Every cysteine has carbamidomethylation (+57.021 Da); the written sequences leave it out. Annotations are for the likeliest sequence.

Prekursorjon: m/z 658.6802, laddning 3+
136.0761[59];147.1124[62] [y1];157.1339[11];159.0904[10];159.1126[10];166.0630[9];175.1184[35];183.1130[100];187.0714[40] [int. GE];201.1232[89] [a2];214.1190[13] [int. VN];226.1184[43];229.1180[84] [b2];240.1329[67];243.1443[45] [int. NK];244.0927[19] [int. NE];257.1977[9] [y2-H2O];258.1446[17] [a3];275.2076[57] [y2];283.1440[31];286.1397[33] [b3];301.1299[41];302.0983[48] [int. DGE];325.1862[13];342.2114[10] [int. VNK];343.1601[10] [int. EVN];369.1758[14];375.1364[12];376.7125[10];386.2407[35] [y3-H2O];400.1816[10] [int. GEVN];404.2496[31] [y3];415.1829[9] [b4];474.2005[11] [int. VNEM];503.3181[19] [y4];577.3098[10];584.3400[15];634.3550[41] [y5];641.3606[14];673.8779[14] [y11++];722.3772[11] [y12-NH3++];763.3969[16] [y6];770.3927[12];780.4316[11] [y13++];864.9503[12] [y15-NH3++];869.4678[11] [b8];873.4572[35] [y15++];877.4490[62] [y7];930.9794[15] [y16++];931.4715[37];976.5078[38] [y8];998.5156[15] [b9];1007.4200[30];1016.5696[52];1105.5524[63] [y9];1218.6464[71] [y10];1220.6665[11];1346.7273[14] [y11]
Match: LDGEVNKLEVNEMVEKK
Posterior probability: 0.99
Also possible: none close
Modified residues: none | Elemental formula: C84H144N22O30S | Calculated monoisotopic mass: 1973.0139 Da | Precursor mass error: +2.4 ppm | Intensity explained: 63% | Bonds covered: 15 of 16 | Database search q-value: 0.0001 | Protein match: Fibrinogen C-terminal domain-containing protein (DPMN_032593, A0A9D4RJ26) | Residues: 205-221 | Species: Dreissena polymorpha | Measured neutral mass: 1973.019 Da | Order not fixed by the main ion series: V5-N6

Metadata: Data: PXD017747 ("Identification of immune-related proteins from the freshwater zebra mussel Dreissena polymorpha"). The biological source of the sample is Dreissena polymorpha. Peptides were produced with trypsin as the protease. The instrument used was Q Exactive HF.